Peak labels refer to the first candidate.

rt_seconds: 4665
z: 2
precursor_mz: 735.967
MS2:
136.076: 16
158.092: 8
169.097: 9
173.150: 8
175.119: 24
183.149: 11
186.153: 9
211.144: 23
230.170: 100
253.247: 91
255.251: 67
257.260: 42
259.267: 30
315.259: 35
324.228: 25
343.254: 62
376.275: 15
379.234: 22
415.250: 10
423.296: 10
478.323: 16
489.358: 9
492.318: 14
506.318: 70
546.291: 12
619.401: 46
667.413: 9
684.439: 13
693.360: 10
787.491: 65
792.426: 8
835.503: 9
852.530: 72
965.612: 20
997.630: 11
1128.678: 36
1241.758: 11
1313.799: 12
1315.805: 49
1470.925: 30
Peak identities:
136.08,imm Y
158.09,y1-NH3
169.10,internal PA
175.12,y1
183.15,internal LP-CO
211.14,internal LP
230.17,intact tag
315.26,a1
324.23,internal PLL
343.25,b1
379.23,internal LPAP
423.30,internal PLLV
478.32,a2
492.32,internal PAPLL
506.32,b2
619.40,b3
667.41,y6-NH3
684.44,y6
787.49,b5
835.50,y8-NH3
852.53,y8
965.61,y9
997.63,b7
1128.68,y10
1470.93,p
Best match: (tmt)-LYLPAPLLVSR
Confidence in the match: 99%
Modifications: a TMT 6/10/11-plex tag on the N-terminus; Chemical formula: C68[13C]4H120N15[15N]O16; Theoretical neutral mass: 1469.9173 Da; Intensity explained: 66%; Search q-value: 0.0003; Stretches of unproven order: P4-A5, P6-L7, L8-S10

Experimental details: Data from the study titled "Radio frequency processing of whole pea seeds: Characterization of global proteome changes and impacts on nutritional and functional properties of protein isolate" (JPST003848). The sample material stems from Lathyrus oleraceus subsp. oleraceus. Sample details: material: seed protein isolate. Proteins were digested with trypsin. Acquisition was done on Q Exactive.